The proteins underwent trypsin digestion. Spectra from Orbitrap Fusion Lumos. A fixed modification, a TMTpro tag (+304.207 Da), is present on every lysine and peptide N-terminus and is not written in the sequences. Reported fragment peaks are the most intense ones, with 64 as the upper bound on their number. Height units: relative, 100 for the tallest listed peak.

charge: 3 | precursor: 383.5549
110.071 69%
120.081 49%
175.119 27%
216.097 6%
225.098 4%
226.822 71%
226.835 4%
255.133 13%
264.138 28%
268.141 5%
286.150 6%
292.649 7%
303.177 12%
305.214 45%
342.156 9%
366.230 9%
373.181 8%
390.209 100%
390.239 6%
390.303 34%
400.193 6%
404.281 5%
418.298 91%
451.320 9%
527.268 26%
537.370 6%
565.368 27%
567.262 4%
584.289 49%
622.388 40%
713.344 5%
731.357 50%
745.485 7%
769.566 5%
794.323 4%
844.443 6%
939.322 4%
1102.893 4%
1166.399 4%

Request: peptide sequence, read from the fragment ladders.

For precursor m/z 383.5549 and charge 3+: neutral mass 1147.643 Da.

Stepping through the y ions from the C-terminus, beginning from water plus a proton (19.018):
y1 175.119: +156.101 = R
y2 303.177: +128.058 = Q
y3 390.209: +87.032 = S
y4 527.268: +137.059 = H
y5 584.289: +57.021 = G
y6 731.357: +147.068 = F
The whole peptide (MH+) lies 417.29 above the last y ion, matching L/I with the terminal +304.21

The b ions, taken from the N-terminus, build up from a proton (1.007):
b1 418.298: +417.291 = L/I with the terminal +304.21
b2 565.368: +147.070 = F
b3 622.388: +57.020 = G

The peptide in the match is LFGHSQR, at 1147.642 Da by calculation. Note that the steps do not separate L from I.

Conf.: 99%
Assigned peaks:
* 175.119 = y1
* 303.177 = y2
* 390.209 = y3
* 527.268 = y4
* 264.138 = y4++
* 584.289 = y5
* 292.649 = y5++
* 731.357 = y6
* 418.298 = b1
* 565.368 = b2
* 622.388 = b3
* 286.150 = y2-NH3
* 373.181 = y3-NH3
* 255.133 = y4-H2O++
* 567.262 = y5-NH3
* 713.344 = y6-H2O
* 390.303 = a1
* 537.370 = a2
* 216.097 = internal SQ
* 225.098 = internal HS
* 342.156 = internal FGH
* 110.071 = immonium H
* 120.081 = immonium F
* 305.214 = cleaved tag